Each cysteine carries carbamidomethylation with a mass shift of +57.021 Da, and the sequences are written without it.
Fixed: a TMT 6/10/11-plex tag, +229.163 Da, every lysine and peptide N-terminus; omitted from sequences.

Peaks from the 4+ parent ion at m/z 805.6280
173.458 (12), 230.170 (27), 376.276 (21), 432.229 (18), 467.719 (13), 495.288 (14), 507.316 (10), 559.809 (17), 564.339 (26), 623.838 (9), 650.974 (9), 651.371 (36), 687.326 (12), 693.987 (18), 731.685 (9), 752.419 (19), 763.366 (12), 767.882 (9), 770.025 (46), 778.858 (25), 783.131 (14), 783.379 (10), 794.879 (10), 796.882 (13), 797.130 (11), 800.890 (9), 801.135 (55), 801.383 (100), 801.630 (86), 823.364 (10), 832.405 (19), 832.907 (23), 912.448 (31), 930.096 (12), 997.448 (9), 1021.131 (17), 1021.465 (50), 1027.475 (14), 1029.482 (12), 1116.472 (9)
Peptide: unidentified
Precursor neutral mass: 3218.483 Da

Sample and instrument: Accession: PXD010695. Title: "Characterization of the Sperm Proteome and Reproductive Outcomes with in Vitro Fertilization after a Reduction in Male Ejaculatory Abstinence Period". Source organism: Homo sapiens. Digest: trypsin. The instrument was Orbitrap Fusion, and the fragmentation method was HCD.